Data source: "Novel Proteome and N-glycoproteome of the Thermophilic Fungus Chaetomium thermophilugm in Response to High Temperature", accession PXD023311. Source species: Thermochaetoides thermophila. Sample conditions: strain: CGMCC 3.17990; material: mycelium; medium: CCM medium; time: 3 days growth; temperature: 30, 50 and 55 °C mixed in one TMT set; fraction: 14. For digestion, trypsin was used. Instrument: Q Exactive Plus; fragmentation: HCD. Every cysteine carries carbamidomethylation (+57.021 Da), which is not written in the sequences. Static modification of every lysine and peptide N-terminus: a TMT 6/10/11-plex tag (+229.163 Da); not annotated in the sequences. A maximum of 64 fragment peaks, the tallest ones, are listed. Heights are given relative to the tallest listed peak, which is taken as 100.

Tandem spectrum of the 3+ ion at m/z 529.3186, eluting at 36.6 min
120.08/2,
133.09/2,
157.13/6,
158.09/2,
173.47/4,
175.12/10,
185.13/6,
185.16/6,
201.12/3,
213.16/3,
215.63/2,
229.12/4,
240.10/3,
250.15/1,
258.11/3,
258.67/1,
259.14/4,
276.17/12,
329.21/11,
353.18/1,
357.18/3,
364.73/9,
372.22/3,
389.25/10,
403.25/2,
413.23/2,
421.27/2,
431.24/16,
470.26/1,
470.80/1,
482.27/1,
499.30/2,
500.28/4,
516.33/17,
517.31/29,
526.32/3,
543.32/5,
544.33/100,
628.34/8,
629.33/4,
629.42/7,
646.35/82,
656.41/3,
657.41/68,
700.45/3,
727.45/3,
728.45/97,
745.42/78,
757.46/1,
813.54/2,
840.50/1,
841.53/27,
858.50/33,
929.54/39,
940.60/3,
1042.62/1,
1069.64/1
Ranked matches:
1. GGSLIALVEQLTR, confident
Modifications: only the fixed ones
Chemical formula: C67[13C]4H125N18[15N]O21
Monoisotopic mass: 1584.9402 Da
Error: -3.9 ppm
Matched intensity: 93%
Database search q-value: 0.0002
From protein: Class E vacuolar protein-sorting machinery protein HSE1 (CTHT_0022990, G0S4I9)
Location: 804-816
Organism: Chaetomium thermophilum
Ions assigned: 157.13: internal IA-CO | 158.09: y1-NH3 | 175.12: y1 | 185.13: internal IA | 185.16: internal LV-CO | 201.12: internal SL | 213.16: internal LV | 229.12: internal VE | 240.10: internal EQ-H2O | 250.15: y4-H2O++ | 258.11: internal EQ | 259.14: y2-NH3 | 276.17: y2 | 357.18: internal VEQ | 372.22: y3-NH3 | 389.25: y3 | 403.25: a3 | 413.23: b3-H2O | 431.24: b3 | 470.26: internal LVEQ | 499.30: y4-H2O | 500.28: y4-NH3 | 516.33: a4 | 517.31: y4 | 526.32: b4-H2O | 544.33: b4 | 628.34: y5-H2O | 629.42: a5 | 646.35: y5 | 657.41: b5 | 700.45: a6 | 728.45: b6 | 745.42: y6 | 813.54: a7 | 841.53: b7 | 858.50: y7 | 929.54: y8 | 940.60: b8 | 1042.62: y9 | 1069.64: b9